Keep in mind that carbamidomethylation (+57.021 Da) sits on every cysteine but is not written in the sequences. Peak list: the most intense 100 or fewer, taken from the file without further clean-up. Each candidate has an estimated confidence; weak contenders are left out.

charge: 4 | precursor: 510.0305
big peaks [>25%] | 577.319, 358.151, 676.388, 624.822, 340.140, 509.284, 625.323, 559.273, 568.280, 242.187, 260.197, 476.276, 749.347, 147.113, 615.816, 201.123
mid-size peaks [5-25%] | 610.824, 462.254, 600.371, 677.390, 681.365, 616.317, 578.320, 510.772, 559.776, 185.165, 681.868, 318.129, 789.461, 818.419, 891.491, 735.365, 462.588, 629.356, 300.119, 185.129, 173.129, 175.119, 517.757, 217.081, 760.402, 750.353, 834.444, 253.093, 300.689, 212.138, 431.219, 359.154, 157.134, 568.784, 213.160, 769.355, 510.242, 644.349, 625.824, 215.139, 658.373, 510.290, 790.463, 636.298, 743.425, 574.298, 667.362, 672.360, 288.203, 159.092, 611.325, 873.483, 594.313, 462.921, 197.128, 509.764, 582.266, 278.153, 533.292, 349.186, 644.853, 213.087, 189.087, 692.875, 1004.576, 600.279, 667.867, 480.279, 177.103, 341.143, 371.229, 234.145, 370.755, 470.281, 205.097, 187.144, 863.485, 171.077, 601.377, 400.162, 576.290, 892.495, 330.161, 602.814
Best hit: GYHPEGKPPATLIVTSELK, confident
Elemental formula: C93H149N23O28; Error: -0.7 ppm; Explained intensity: 59%; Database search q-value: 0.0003; Residues whose order the peaks leave open: G1-H3, P4-K7, P8-A10, S16-E17
Fragment ions: 147.11 y1 | 171.08 TS-H2O internal | 173.13 VT-CO internal | 185.17 IV-CO internal | 187.14 TL-CO internal | 189.09 TS internal | 197.13 TL-H2O internal | 201.12 VT internal | 213.16 IV internal | 215.14 TL internal | 217.08 SE internal | 242.19 y2-H2O | 260.20 y2 | 300.12 TSE-H2O internal | 318.13 TSE internal | 340.14 b3-H2O | 341.14 b3-H2O isotope | 358.15 b3 | 359.15 b3 isotope | 371.23 y3-H2O | 476.28 y4 | 480.28 PPATL internal | 517.76 b10++ | 559.27 b11-H2O++ | 559.78 b11-H2O++ isotope | 568.28 b11++ | 568.78 b11++ isotope | 577.32 y5 | 578.32 y5 isotope | 615.82 b12-H2O++ | 616.32 b12-H2O++ isotope | 624.82 b12++ | 625.32 b12++ isotope | 625.82 b12++ 2nd isotope | 658.37 y6-H2O | 672.36 b13-H2O++ | 676.39 y6 | 677.39 y6 isotope | 681.37 b13++ | 681.87 b13++ isotope | 769.36 b7

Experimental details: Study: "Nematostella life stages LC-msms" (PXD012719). The sample under study is from Nematostella vectensis. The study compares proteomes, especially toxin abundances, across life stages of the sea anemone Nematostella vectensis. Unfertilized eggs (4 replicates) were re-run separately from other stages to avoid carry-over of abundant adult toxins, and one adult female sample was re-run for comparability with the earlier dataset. Protease used: trypsin. Instrument used: Q Exactive. Fragmentation used: HCD.